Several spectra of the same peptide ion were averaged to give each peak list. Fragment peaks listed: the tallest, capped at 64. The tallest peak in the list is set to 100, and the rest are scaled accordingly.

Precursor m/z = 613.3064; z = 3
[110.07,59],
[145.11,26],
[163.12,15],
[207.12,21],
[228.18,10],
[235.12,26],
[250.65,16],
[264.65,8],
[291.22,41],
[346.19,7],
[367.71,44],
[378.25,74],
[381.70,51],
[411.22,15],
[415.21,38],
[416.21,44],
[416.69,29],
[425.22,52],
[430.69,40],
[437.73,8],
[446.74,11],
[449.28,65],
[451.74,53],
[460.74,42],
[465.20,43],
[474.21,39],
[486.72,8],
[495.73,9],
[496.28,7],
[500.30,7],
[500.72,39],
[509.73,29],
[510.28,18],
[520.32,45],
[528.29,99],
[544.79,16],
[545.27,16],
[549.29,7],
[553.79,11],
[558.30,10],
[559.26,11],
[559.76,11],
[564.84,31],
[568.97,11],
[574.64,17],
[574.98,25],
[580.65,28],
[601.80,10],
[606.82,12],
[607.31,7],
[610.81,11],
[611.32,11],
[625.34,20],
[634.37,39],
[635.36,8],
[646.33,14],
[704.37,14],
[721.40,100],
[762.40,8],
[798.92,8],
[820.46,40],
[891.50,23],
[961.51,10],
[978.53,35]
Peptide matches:
1. [iTRAQ4plex]-SNS[Phospho]LPHSAVSNAASK[iTRAQ4plex] (favoured)
2. [iTRAQ4plex]-S[Phospho]NSLPHSAVSNAASK[iTRAQ4plex] (outside chance)
Species: Mus musculus
Explained peaks, taking the likeliest candidate:
- 291.22: y1
- 378.25: y2
- 449.28: y3
- 520.32: y4
- 634.37: y5
- 721.40: y6
- 820.46: y7
- 891.50: y8
- 978.53: y9
- 558.30: y10 2+
- 606.82: y11 2+
- 346.19: b2
- 430.69: b6 2+
- 474.21: b7 2+
- 509.73: b8 2+
- 559.26: b9 2+
- 704.37: y6-NH3
- 961.51: y9-NH3
- 549.29: y10-H2O 2+
- 415.21: b3-H3PO4
- 528.29: b4-H3PO4
- 625.34: b5-H3PO4
- 762.40: b6-H3PO4
- 381.70: b6-H3PO4 2+
- 425.22: b7-H3PO4 2+
- 465.20: b7-H2O 2+
- 460.74: b8-H3PO4 2+
- 500.72: b8-H2O 2+
- 553.79: b10-H3PO4 2+
- 610.81: b11-H3PO4 2+
- 646.33: b12-H3PO4 2+
- 580.65: precursor-H3PO4 3+
- 207.12: internal PH-CO
- 235.12: internal PH
- 110.07: immonium H
- 145.11: cleaved tag
- 559.76: b9 2+ isotope
- 611.32: b11-H3PO4 2+ isotope
- 635.36: y5 isotope

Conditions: Derived from Mus musculus. Fragmentation: HCD.